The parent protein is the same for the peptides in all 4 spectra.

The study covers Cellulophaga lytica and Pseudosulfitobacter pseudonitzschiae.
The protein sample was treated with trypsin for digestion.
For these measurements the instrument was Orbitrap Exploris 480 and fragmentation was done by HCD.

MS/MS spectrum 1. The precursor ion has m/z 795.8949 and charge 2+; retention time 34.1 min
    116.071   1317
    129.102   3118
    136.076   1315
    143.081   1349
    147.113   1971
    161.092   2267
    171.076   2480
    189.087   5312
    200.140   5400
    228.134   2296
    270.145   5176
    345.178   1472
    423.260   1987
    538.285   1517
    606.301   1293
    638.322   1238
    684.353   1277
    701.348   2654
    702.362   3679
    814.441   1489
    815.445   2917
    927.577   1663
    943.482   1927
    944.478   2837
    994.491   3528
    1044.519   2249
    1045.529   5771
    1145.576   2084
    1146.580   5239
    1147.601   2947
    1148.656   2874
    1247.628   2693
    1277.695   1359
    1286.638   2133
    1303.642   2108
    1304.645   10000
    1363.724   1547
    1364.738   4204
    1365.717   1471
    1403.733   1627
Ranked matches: {"STVGTTTEIYDYLK": "fairly confident, 90%"}
Peak identities:
- 129.10: y(1)-18
- 136.08: imm Y
- 147.11: y(1)
- 161.09: a(2)
- 171.08: b(2)-18
- 189.09: b(2)
- 270.15: b(3)-18
- 345.18: b(4)
- 423.26: y(3)
- 538.29: y(4)
- 701.35: y(5)
- 814.44: y(6)
- 943.48: y(7)
- 1044.52: y(8)
- 1145.58: y(9)
- 1286.64: y(11)-17
- 1303.64: y(11)

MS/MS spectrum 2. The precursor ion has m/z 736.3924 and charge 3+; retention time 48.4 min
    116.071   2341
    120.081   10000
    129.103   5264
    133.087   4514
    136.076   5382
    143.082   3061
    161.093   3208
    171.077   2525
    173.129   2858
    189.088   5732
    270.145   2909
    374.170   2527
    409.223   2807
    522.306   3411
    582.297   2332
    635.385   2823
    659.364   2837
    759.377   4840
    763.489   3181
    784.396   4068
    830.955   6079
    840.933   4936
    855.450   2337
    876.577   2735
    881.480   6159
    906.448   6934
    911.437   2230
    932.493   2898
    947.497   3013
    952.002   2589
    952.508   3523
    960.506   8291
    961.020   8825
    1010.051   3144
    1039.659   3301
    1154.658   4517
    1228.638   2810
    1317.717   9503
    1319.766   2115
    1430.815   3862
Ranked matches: {"STVGTTTEIYDYLKLLYAR": "confident, 99%"}
Peak identities:
- 136.08: imm Y
- 161.09: a(2)
- 171.08: b(2)-18
- 189.09: b(2)
- 270.15: b(3)-18
- 409.22: y(3)
- 522.31: y(4)
- 635.39: y(5)
- 659.36: y(10)^2+
- 763.49: y(6)
- 830.96: y(13)^2+
- 876.58: y(7)
- 881.48: y(14)^2+
- 952.00: y(16)-17^2+
- 952.51: y(16)-17^2+ isotope
- 960.51: y(16)^2+
- 1010.05: y(17)^2+
- 1154.66: y(9)
- 1317.72: y(10)
- 1430.82: y(11)

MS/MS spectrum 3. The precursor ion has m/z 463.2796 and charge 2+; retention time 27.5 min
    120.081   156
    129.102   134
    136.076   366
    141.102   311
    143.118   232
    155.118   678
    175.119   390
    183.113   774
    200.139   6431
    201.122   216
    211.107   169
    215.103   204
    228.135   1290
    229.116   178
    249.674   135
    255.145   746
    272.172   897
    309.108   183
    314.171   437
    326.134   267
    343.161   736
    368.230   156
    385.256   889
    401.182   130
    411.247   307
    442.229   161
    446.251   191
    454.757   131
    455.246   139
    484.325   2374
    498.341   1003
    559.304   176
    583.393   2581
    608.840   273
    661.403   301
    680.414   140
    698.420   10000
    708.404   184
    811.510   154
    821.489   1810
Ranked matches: {"NIDVVIPR": "confident, 99%"}
Peak identities:
- 175.12: y(1)
- 200.14: a(2)
- 211.11: b(2)-17
- 215.10: internal DV
- 228.14: b(2)
- 255.15: y(2)-17
- 272.17: y(2)
- 314.17: internal DVV
- 326.13: b(3)-17
- 343.16: b(3)
- 368.23: y(3)-17
- 385.26: y(3)
- 442.23: b(4)
- 484.33: y(4)
- 583.39: y(5)
- 680.41: y(6)-18
- 698.42: y(6)
- 811.51: y(7)

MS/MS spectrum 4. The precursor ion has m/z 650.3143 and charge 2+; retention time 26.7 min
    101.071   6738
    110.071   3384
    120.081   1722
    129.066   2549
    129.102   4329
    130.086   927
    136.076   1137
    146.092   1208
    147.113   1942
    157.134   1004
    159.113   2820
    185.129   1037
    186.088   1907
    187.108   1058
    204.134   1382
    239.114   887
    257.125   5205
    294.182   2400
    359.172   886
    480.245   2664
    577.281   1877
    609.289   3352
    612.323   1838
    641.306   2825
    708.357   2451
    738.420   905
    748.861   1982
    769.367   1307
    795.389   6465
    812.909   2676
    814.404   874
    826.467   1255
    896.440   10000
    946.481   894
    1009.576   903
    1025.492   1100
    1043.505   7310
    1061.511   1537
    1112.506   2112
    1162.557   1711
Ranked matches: {"AGQFTSVEGEFK": "confident, 99%"}
Peak identities:
- 101.07: a(2)
- 120.08: imm F
- 129.07: b(2)
- 129.10: y(1)-18
- 130.09: y(1)-17
- 147.11: y(1)
- 159.11: internal SV-28
- 186.09: internal GQ
- 187.11: internal SV
- 239.11: b(3)-18
- 257.13: b(3)
- 294.18: y(2)
- 480.25: y(4)
- 577.28: y(10)-18^2+
- 609.29: y(5)
- 641.31: precursor-18^2+
- 708.36: y(6)
- 795.39: y(7)
- 896.44: y(8)
- 1025.49: y(9)-18
- 1043.51: y(9)

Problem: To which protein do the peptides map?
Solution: UvrABC system protein A (Celly_2730, F0RAI4, Cellulophaga lytica).

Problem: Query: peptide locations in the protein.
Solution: NIDVVIPR (25-32), STVGTTTEIYDYLK (105-118), STVGTTTEIYDYLKLLYAR (105-123), AGQFTSVEGEFK (651-662).

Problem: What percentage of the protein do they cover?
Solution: The protein has 925 residues and they cover 39 of them (4%).